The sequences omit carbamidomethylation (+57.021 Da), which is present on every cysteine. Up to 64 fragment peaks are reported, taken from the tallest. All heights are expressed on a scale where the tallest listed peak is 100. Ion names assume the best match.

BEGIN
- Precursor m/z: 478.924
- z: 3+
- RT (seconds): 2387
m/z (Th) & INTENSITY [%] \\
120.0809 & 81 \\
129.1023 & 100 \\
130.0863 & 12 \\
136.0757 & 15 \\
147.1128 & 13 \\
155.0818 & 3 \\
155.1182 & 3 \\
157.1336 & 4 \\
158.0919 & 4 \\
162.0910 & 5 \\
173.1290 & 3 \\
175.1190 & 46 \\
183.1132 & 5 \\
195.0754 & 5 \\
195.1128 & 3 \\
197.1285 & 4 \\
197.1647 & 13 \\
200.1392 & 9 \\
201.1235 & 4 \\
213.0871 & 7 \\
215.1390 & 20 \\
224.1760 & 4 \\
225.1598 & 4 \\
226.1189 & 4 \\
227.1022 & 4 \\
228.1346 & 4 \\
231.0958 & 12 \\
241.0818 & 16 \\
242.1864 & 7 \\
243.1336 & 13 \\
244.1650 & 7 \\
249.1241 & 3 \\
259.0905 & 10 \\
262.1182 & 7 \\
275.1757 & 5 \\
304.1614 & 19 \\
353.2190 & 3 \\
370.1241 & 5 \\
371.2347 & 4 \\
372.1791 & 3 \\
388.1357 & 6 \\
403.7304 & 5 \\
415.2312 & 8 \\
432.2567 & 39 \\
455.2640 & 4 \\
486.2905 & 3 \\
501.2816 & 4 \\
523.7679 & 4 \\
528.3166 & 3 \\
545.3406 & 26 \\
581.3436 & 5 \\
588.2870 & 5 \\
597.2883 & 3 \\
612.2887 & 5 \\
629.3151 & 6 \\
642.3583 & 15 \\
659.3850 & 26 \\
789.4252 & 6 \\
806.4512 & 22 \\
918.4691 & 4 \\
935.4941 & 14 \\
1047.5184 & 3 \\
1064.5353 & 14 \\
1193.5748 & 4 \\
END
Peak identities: {"120.0809": "immonium F", "158.0919": "y1-NH3", "175.1190": "y1", "200.1392": "NL-CO internal", "215.1390": "LE-CO internal", "224.1760": "b2-H2O", "225.1598": "b2-NH3", "228.1346": "NL internal", "231.0958": "EE-CO internal", "241.0818": "EE-H2O internal", "242.1864": "b2", "243.1336": "LE internal", "259.0905": "EE internal", "262.1182": "FN internal", "304.1614": "y2", "353.2190": "b3-H2O", "370.1241": "EEE-H2O internal", "372.1791": "LEE internal", "388.1357": "EEE internal", "403.7304": "y6++", "415.2312": "y3-NH3", "432.2567": "y3", "523.7679": "y8-H2O++", "528.3166": "y4-NH3", "545.3406": "y4", "588.2870": "y9-H2O++", "597.2883": "y9++", "612.2887": "b5-NH3", "629.3151": "b5", "642.3583": "y5-NH3", "659.3850": "y5", "789.4252": "y6-NH3", "806.4512": "y6", "918.4691": "y7-NH3", "935.4941": "y7", "1047.5184": "y8-NH3", "1064.5353": "y8", "1193.5748": "y9"}
Assignment: KLEEEFNLKER
Confidence in the match: firm
Share of listed intensity explained: 67%
Bond coverage: 9 of 10
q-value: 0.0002
Protein match: AMP-binding enzyme family protein (TDE_1742, Q73LX0)
Location: 146-156
Taxon: Treponema denticola

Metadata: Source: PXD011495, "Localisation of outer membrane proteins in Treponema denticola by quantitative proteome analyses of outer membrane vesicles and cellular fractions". Organism: Treponema denticola ATCC 35405. Conditions of this sample: strain: ATCC 35405. The peptides come from proteins digested with trypsin. The spectra were recorded on Q Exactive.